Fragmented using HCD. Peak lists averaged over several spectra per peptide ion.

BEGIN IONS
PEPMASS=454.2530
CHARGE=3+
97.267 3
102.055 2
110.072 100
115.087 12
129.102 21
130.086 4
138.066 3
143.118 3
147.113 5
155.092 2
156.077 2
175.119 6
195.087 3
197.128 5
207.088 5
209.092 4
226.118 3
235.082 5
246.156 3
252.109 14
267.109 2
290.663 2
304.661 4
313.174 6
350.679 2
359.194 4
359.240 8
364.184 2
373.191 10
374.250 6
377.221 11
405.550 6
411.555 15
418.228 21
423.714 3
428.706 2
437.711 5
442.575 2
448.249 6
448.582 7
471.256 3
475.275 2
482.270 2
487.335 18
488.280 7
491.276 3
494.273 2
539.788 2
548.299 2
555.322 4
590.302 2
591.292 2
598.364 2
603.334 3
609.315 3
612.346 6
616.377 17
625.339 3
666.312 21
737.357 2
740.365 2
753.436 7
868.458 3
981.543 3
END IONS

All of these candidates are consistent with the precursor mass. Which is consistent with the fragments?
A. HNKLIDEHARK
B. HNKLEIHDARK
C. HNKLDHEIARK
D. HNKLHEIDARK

C
Matched ions (b and y): 9 for A, 9 for B, 15 for C and 9 for D.

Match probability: 99%
Peaks accounted for:
  147.11 y1
  374.25 y3
  487.34 y4
  616.38 y5
  753.44 y6
  377.22 y6^2+
  868.46 y7
  981.54 y8
  491.28 y8^2+
  555.32 y9^2+
  612.35 y10^2+
  252.11 b2
  304.66 b5^2+
  373.19 b6^2+
  437.71 b7^2+
  129.10 y1-18
  130.09 y1-17
  598.36 y5-18
  482.27 y8-18^2+
  603.33 y10-18^2+
  235.08 b2-17
  475.28 b4-18
  590.30 b5-18
  591.29 b5-17
  364.18 b6-18^2+
  428.71 b7-18^2+
  448.25 precursor-18^3+
  448.58 precursor-17^3+
  267.11 int(HE)
  471.26 int(NKLD)
  494.27 int(KLDH)
  102.06 E immonium
  110.07 H immonium